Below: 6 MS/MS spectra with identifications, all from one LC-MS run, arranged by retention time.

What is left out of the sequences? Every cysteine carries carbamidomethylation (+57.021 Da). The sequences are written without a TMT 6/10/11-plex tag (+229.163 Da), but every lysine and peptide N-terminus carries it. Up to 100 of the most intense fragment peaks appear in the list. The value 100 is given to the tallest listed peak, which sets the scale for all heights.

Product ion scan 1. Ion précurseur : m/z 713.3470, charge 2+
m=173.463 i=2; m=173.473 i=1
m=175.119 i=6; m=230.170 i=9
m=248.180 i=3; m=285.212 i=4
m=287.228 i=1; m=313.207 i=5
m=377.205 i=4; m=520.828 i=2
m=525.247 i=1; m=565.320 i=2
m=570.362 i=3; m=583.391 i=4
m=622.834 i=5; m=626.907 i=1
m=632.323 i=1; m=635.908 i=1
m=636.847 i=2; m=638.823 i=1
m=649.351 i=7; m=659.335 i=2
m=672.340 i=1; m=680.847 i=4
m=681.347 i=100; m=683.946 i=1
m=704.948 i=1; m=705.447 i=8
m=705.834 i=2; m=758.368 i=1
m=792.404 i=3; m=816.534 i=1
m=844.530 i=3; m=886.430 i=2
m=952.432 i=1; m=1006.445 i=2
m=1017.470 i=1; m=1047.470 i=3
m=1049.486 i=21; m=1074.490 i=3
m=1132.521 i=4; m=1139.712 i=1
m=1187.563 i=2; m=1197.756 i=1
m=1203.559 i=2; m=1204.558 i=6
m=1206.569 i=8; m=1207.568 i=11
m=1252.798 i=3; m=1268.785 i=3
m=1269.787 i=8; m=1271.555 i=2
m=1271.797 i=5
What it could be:
  M[+15.9949]PCSTQMGLR	90%
Elemental formula: C54[13C]4H101N16[15N]O18S3; Error: +1.2 ppm; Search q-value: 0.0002; From protein: Ferrochelatase (CTHT_0032910, G0S5G8); Position in protein: 336-345
Fragment ions: 175.12 (y1) | 230.17 (cleaved tag) | 377.21 (b1) | 525.25 (y9^2) | 681.35 (p-CH4SO^2) | 758.37 (b5-CH4SO) | 792.40 (y7) | 886.43 (b6-CH4SO) | 952.43 (y8) | 1017.47 (b7-CH4SO) | 1049.49 (y9) | 1074.49 (b8-CH4SO)

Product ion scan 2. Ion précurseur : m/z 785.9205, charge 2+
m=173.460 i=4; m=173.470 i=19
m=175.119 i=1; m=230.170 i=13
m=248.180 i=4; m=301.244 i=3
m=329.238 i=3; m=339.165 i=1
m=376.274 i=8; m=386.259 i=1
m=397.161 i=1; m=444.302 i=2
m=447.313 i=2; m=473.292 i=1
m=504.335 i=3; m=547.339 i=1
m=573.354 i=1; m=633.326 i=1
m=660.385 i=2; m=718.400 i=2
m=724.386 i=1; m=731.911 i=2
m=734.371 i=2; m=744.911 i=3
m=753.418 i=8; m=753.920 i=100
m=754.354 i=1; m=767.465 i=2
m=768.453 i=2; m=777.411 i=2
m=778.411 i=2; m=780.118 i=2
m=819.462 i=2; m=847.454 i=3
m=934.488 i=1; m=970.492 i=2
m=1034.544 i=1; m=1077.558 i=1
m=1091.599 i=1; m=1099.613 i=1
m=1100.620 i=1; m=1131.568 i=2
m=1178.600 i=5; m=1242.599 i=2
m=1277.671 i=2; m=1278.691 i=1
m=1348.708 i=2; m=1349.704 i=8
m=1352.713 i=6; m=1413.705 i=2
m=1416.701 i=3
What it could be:
  VGSCTISM[+15.9949]NK	90%
Elemental formula: C59[13C]8H117N15[15N]2O21S2; Error: +0.3 ppm; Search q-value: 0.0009; From protein: Exosome complex component RRP45 (CTHT_0027490, G0S755); Position in protein: 220-229
Fragment ions: 230.17 (cleaved tag) | 301.24 (a1) | 329.24 (b1) | 376.27 (y1) | 386.26 (b2) | 473.29 (b3) | 573.35 (y3-CH4SO) | 633.33 (b4) | 660.39 (y4-CH4SO) | 724.39 (y4) | 734.37 (b5) | 753.92 (p-CH4SO^2) | 777.41 (p-NH3^2) | 819.46 (y5-H2O) | 847.45 (b6) | 934.49 (b7) | 1034.54 (y7-CH4SO) | 1131.57 (b9-CH4SO) | 1178.60 (y9-CH4SO) | 1242.60 (y9)

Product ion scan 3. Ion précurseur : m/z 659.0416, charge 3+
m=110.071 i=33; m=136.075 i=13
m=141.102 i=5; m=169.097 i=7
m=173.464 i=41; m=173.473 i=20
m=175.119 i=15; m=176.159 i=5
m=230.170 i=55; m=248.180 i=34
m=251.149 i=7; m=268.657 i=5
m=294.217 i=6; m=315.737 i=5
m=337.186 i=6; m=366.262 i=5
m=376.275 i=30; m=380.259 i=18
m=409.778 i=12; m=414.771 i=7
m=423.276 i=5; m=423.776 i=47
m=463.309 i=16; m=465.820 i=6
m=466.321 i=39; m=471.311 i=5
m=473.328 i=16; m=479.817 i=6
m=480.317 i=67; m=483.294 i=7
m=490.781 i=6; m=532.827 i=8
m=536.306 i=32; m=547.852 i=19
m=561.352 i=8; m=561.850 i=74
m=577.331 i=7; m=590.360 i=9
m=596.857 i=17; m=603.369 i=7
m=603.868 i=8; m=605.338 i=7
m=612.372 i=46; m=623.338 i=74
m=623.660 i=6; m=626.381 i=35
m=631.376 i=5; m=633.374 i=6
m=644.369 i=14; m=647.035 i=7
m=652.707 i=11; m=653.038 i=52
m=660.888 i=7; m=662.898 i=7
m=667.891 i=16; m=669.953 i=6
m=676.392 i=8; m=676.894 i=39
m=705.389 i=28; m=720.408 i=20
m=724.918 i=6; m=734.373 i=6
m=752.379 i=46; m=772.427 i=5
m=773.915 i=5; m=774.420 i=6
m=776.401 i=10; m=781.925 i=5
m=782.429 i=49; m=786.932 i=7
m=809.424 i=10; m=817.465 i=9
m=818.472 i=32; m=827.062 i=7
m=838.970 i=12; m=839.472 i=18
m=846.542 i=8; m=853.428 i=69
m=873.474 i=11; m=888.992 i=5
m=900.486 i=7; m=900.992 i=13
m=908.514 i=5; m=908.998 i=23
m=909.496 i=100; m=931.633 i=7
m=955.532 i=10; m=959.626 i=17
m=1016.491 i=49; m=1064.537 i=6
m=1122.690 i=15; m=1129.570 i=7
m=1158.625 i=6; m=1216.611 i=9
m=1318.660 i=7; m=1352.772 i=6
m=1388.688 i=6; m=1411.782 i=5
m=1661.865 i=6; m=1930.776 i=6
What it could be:
  KATSLYTESCK	99%
Elemental formula: C78[13C]12H150N17[15N]3O26S; Error: -1.8 ppm; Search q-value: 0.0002; From protein: Exocyst complex protein EXO70 (CTHT_0034090, G0S641); Position in protein: 511-521
Fragment ions: 136.08 (immonium Y) | 230.17 (cleaved tag) | 268.66 (y2^2) | 294.22 (b1^2) | 376.28 (y1) | 380.26 (b3^2) | 414.77 (b4-H2O^2) | 423.78 (b4^2) | 471.31 (b5-H2O^2) | 480.32 (b5^2) | 536.31 (y2) | 561.85 (b6^2) | 603.37 (b7-H2O^2) | 603.87 (b7-H2O^2 M+1) | 612.37 (b7^2) | 623.34 (y3) | 653.04 (p-H2O^3) | 667.89 (b8-H2O^2) | 676.89 (b8^2) | 720.41 (b9^2) | 734.37 (y4-H2O) | 752.38 (y4) | 846.54 (b4) | 853.43 (y5) | 931.63 (a5) | 959.63 (b5) | 1016.49 (y6) | 1122.69 (b6) | 1129.57 (y7) | 1216.61 (y8) | 1352.77 (b8) | 1388.69 (y10)

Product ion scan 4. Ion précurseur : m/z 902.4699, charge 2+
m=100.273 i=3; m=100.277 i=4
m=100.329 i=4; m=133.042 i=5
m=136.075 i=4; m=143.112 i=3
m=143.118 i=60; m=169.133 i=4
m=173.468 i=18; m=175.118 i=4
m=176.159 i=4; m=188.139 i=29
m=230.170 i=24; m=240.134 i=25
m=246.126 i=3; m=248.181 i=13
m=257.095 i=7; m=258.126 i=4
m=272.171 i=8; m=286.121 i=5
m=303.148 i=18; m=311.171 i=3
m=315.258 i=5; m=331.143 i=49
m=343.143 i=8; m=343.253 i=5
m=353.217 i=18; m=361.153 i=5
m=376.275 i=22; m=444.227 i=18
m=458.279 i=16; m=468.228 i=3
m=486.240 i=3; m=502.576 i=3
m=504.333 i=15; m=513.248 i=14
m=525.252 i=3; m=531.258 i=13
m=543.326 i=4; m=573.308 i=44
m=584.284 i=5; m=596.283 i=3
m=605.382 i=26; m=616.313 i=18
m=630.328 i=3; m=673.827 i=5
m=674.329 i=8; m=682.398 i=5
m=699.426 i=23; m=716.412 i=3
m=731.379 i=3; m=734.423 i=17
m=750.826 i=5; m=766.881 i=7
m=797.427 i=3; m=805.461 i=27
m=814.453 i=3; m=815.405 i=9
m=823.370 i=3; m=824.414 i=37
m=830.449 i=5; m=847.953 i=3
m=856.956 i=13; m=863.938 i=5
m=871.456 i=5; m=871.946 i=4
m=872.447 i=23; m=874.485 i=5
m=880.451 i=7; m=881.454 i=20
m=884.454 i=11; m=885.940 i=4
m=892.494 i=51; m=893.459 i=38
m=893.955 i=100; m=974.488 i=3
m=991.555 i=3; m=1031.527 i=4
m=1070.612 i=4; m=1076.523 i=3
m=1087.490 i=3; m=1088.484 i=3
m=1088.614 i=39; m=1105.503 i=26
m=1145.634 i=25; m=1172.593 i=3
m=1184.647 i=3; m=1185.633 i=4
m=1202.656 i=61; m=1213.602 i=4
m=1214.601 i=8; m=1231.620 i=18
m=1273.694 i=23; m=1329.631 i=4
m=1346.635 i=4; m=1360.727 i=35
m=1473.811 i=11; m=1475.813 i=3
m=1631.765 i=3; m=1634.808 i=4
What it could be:
  LDDGTVCDLTGRPR	90%
Elemental formula: C71[13C]4H127N22[15N]O26S; Error: +5.8 ppm; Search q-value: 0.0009; From protein: Endoplasmic reticulum lectin (CTHT_0000800, G0RYW4); Position in protein: 254-267
Fragment ions: 133.04 (immonium C(cam)) | 175.12 (y1) | 230.17 (cleaved tag) | 272.17 (y2) | 315.26 (a1) | 343.14 (int. TVC-H2O) | 343.25 (b1) | 361.15 (int. TVC) | 458.28 (b2) | 573.31 (b3) | 616.31 (y11^2) | 630.33 (b4) | 673.83 (y12^2) | 674.33 (y12^2 M+1) | 682.40 (y6-NH3) | 699.43 (y6) | 731.38 (b5) | 766.88 (b12^2) | 797.43 (y7-NH3) | 814.45 (y7) | 815.41 (b13^2) | 830.45 (b6) | 893.46 (p-H2O^2) | 893.96 (p-NH3^2) | 974.49 (y8) | 1087.49 (b8-H2O) | 1105.50 (b8) | 1213.60 (y11-H2O) | 1214.60 (y11-NH3) | 1231.62 (y11) | 1329.63 (y12-NH3) | 1346.64 (y12)

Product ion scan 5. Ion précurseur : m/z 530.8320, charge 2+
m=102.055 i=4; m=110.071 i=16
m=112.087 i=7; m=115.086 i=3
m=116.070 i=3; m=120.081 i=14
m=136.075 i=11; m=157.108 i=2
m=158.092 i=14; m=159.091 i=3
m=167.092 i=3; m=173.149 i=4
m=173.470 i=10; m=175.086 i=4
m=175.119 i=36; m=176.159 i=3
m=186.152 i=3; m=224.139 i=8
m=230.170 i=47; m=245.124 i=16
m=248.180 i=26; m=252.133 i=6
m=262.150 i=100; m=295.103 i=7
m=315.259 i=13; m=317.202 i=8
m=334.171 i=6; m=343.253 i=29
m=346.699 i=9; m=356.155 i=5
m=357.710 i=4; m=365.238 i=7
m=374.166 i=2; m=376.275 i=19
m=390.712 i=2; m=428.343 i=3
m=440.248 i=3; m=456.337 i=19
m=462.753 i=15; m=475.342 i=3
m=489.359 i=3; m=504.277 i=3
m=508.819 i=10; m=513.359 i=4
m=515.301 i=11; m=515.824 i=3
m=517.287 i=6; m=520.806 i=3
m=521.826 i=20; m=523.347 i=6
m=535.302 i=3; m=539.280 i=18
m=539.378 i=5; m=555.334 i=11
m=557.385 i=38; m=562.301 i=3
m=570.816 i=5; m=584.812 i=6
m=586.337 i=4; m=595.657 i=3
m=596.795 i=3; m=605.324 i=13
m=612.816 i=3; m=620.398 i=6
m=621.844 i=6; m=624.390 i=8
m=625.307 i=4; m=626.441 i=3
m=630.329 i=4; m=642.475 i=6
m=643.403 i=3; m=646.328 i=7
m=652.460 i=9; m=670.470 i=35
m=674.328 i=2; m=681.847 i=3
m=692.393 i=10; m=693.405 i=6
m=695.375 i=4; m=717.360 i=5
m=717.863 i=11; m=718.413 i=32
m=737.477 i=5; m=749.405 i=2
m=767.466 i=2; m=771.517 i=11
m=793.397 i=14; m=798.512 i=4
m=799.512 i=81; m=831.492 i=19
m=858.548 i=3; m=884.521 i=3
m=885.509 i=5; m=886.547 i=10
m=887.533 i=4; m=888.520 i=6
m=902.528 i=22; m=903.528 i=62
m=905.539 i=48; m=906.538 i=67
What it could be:
  LLTLESR	99%
Elemental formula: C44[13C]4H86N11[15N]O14; Error: +0.3 ppm; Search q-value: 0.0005; From protein: Cyclin-like domain-containing protein (CTHT_0038670, G0S8N0); Position in protein: 157-163
Fragment ions: 102.06 (immonium E) | 112.09 (immonium R-NH3) | 157.11 (y1-H2O) | 158.09 (y1-NH3) | 175.12 (y1) | 230.17 (cleaved tag) | 245.12 (y2-NH3) | 262.15 (y2) | 315.26 (a1) | 343.25 (b1) | 374.17 (y3-NH3) | 428.34 (a2) | 456.34 (b2) | 504.28 (y4) | 521.83 (p-H2O^2) | 539.38 (b3-H2O) | 557.39 (b3) | 605.32 (y5) | 642.48 (a4) | 652.46 (b4-H2O) | 670.47 (b4) | 718.41 (y6) | 771.52 (a5) | 799.51 (b5) | 858.55 (a6) | 886.55 (b6)

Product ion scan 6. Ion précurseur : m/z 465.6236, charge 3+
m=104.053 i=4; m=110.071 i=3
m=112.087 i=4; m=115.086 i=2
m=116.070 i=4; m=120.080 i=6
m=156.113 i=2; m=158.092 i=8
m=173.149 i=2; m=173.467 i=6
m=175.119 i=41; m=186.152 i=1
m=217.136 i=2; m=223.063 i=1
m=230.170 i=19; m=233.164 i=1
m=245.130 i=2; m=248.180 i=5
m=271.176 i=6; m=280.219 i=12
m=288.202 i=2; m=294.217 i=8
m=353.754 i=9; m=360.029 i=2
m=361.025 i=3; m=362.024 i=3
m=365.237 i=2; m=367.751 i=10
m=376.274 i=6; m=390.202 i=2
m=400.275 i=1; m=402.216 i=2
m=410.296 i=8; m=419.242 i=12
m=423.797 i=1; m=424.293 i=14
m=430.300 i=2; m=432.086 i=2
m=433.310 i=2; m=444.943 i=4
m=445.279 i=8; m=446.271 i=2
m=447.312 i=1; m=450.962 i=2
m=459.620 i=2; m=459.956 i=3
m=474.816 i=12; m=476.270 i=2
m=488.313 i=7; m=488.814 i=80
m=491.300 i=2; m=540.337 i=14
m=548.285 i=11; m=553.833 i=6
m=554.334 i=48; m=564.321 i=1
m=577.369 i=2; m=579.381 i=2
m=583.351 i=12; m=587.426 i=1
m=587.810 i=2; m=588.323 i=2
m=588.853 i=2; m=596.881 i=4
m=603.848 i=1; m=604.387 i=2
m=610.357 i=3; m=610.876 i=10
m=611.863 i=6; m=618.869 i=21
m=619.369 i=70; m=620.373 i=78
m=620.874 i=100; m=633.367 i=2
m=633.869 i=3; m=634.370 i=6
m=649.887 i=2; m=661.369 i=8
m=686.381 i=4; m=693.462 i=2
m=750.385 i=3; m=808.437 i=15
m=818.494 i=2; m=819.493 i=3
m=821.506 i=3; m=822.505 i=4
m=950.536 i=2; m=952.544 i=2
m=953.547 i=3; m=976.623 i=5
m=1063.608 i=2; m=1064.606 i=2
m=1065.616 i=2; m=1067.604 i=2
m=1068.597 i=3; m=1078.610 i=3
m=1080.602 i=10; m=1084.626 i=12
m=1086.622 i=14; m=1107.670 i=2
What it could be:
  KFIEMIR	99%
Elemental formula: C59[13C]8H113N13[15N]2O14S; Error: -2.3 ppm; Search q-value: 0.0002; From protein: Uncharacterized protein (CTHT_0051550, G0SDF0); Position in protein: 657-663
Fragment ions: 104.05 (immonium M) | 112.09 (immonium R-NH3) | 120.08 (immonium F) | 158.09 (y1-NH3) | 175.12 (y1) | 230.17 (cleaved tag) | 271.18 (y2-NH3) | 288.20 (y2) | 294.22 (b1^2) | 367.75 (b2^2) | 390.20 (int. FIE) | 402.22 (y3-NH3) | 419.24 (y3) | 424.29 (b3^2) | 459.62 (p-H2O^3) | 459.96 (p-H2O^3 M+1) | 488.81 (b4^2) | 548.29 (y4) | 554.33 (b5^2) | 587.43 (b1) | 610.88 (b6^2) | 661.37 (y5) | 808.44 (y6) | 976.62 (b4) | 1107.67 (b5)

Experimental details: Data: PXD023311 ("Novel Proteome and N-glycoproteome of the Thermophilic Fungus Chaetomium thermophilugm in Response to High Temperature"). This one is from Thermochaetoides thermophila. Sample conditions: strain: CGMCC 3.17990; material: mycelium; medium: CCM medium; time: 3 days growth; temperature: 30, 50 and 55 °C mixed in one TMT set; fraction: 15. Proteins were digested with trypsin. The instrument was Q Exactive Plus, and the fragmentation method was HCD.